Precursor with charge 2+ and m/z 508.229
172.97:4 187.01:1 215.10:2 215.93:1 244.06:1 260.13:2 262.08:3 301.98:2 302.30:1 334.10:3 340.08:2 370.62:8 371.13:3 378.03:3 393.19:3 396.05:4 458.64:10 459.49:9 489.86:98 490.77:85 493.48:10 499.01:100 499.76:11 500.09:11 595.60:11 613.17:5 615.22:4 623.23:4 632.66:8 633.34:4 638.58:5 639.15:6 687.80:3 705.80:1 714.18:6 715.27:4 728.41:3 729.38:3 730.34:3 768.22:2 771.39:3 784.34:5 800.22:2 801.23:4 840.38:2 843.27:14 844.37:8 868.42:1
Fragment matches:
172.97 b2
262.08 y2
393.19 y3
499.01 prec-18(2+)
613.17 y5
623.23 b6
714.18 y6
843.27 y7
844.37 y7 M+1
First choice: TAETGYMSR
Certainty: 98%
Mods: none
Molecular formula: C41H66N12O16S
Calculated mass: 1014.4440 Da
Bonds covered: 5 of 8
Order taken from the database: T1-A2, G5-Y6, S8-R9

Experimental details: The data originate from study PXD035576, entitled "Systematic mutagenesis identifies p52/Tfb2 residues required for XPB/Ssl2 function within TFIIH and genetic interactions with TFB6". The material is from Saccharomyces cerevisiae. Conditions of this sample: material: Rad3-protein A immunoprecipitate (TFIIH) from whole-cell extract; medium: CSM minus leucine; extract: IgG pull-down, TEV elution, trypsin digest. Enzyme: trypsin. Spectra were acquired on Orbitrap Eclipse. Fragments were measured at unit resolution, so match them within 0.5 m/z.